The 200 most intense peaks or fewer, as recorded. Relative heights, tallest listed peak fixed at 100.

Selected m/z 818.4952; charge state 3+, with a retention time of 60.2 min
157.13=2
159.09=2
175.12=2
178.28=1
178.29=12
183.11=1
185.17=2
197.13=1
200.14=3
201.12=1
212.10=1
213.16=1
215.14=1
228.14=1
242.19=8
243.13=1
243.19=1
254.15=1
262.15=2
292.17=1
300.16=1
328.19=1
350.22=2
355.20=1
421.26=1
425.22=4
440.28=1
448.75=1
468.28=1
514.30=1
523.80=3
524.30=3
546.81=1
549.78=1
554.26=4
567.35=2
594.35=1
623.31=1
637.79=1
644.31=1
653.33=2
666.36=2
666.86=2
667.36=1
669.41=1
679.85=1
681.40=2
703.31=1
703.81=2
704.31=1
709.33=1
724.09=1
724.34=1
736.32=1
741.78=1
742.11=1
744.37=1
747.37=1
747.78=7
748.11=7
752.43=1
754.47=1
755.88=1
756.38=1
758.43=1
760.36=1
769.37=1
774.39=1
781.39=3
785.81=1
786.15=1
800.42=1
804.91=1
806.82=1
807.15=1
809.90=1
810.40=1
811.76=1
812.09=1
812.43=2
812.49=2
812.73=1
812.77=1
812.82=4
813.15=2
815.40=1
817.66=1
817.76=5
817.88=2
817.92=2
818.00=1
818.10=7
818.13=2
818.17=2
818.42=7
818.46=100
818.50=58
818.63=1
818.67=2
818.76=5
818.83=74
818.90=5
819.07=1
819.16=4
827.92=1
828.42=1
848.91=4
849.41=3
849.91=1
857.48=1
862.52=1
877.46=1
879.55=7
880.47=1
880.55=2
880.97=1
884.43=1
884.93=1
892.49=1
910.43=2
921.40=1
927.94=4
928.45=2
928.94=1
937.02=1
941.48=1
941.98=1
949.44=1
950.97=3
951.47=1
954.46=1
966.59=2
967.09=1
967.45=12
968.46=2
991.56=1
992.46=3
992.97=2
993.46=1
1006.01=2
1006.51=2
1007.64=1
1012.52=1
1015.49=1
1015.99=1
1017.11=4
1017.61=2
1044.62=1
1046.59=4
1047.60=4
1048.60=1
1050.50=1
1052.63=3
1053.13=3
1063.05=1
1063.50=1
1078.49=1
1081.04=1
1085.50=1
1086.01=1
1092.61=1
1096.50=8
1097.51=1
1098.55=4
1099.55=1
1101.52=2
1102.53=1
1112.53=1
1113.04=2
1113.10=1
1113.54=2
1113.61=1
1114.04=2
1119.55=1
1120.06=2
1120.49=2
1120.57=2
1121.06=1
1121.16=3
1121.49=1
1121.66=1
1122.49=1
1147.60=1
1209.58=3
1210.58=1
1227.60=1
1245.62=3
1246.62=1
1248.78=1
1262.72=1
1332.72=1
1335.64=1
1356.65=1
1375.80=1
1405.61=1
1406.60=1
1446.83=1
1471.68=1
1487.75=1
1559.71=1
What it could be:
- VLHATQELVTLGLAKPILIGRPN - fairly confident
Modifications: none; Molecular formula: C112H193N31O30; Theoretical neutral mass: 2452.4530 Da; Precursor mass error: +4.4 ppm; Explained intensity: 21%; Backbone bonds with an ion: 13 of 22; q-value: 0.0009; From protein: NADP-dependent malic enzyme (maeB, P76558); Position in protein: 455-477; Organism: Escherichia coli; Termini: one end was not made by the enzyme; Stretches of unproven order: V1-L2, Q6-L8, P16-I17, L18-N23
Matched peaks: 185.17 is a(2), 212.10 is y(2)-H2O, 213.16 is b(2), 350.22 is b(3), 421.26 is b(4), 440.28 is y(8)++, 546.81 is b(10)++, 594.35 is b(11)-H2O++, 669.41 is y(6), 747.78 is y(21)+++, 748.11 is y(21)+++ isotope, 812.49 is precursor-H2O+++, 812.82 is precursor-NH3+++, 813.15 is precursor-NH3+++ isotope, 818.50 is precursor+++, 862.52 is y(8)-NH3, 879.55 is y(8), 880.55 is y(8) isotope, 892.49 is b(8), 966.59 is y(18)++, 967.09 is y(18)++ isotope, 991.56 is b(9), 1007.64 is y(9), 1017.11 is y(19)++, 1017.61 is y(19)++ isotope, 1052.63 is y(20)++, 1053.13 is y(20)++ isotope, 1092.61 is b(10), 1121.16 is y(21)++, 1121.66 is y(21)++ isotope, 1248.78 is y(12), 1262.72 is b(12), 1375.80 is b(13), 1446.83 is b(14)

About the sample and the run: Biological source: Escherichia coli. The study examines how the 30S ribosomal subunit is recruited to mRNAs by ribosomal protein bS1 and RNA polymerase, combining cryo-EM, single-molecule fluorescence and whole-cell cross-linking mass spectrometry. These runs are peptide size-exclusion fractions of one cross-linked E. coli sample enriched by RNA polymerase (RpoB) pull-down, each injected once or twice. Recorded for this sample: fraction: peptide SEC fraction 7. Proteins were proteolysed with trypsin. Instrument and fragmentation method: Orbitrap Fusion Lumos, HCD.